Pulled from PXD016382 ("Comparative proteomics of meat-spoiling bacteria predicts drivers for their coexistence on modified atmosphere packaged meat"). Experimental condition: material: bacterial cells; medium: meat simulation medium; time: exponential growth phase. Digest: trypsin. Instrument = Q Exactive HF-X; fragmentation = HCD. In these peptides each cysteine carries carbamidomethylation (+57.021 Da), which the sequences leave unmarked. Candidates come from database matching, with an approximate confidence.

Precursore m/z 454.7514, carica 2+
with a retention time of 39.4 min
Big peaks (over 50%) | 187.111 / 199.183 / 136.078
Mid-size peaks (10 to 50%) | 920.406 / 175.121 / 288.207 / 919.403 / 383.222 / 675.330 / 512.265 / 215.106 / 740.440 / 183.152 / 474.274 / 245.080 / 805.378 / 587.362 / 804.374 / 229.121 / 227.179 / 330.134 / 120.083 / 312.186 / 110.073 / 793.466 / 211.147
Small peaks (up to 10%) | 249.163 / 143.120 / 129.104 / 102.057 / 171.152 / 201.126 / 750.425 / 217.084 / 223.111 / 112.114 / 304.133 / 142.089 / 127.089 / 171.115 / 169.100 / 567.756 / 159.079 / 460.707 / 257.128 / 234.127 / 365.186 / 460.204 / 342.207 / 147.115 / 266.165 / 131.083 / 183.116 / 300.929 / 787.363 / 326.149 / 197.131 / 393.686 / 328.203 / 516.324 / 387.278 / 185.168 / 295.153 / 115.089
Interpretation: ASYIADIR
Certainty: very strong, 99%
Modifications: none
Formula: C40H65N11O13
Theoretical neutral mass: 907.4763 Da
Precursor error: +13.1 ppm
Matched intensity: 21%
Cleavages seen: 5 of 7
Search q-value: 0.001
Protein match: DNA repair protein RecO (recO, A0AAW8RA36)
Protein positions: 58-65
Organism: Carnobacterium divergens
Observed mass: 907.488 Da
Order taken from the database: A1-S2, A5-D6
Labelled peaks: 175.121: y1, 288.207: y2, 474.274: y4, 587.362: y5, 750.425: y6, 159.079: b2, 304.133: b3-H2O, 131.083: a2, 136.078: immonium Y
Looks chimeric with: LLDVDEYEAHR [z=3] - 227.179: b2, 342.207: b3, 383.222: y3, 512.265: y4, 675.330: y5, 804.374: y6, 919.403: y7